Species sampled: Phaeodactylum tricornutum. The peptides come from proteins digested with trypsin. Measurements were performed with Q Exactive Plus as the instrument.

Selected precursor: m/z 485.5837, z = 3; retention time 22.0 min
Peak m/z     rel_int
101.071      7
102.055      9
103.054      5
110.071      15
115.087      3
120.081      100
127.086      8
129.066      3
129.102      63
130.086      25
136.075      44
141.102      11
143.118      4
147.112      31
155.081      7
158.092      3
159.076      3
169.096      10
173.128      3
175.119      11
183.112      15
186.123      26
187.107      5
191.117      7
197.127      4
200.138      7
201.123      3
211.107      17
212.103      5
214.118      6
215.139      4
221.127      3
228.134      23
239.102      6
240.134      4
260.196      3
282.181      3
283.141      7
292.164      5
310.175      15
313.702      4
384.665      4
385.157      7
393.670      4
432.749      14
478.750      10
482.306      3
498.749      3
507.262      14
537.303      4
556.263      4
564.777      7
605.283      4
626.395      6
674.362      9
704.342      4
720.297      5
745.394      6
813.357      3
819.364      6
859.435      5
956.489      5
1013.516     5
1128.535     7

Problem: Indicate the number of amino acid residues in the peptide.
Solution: The peptide is 13 residues long.

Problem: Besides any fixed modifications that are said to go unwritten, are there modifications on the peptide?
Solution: Reportable modification: yes; deamidation on N4.

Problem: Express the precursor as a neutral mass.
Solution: First m/z − 1.00728, then × 3: 1453.729 Da.

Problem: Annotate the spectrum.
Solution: 101.071 = imm(Q); 110.071 = imm(H); 129.102 = y1-H2O; 130.086 = y1-NH3; 136.075 = imm(Y); 147.112 = y1; 200.138 = a2; 211.107 = b2-NH3; 228.134 = b2; 283.141 = int(PNA); 292.164 = y2-H2O; 310.175 = y2; 478.750 = y8(2+); 498.749 = y9-NH3(2+); 507.262 = y9(2+); 537.303 = y4; 556.263 = y10-NH3(2+); 564.777 = y10(2+); 674.362 = y5; 745.394 = y6; 859.435 = y7; 956.489 = y8; 1013.516 = y9; 1128.535 = y10

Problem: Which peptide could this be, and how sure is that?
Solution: INVN[+0.9840]GPNAHQVYK, probability 99%

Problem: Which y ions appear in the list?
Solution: y1, y2, y4, y5, y6, y7, y8, y9 and y10.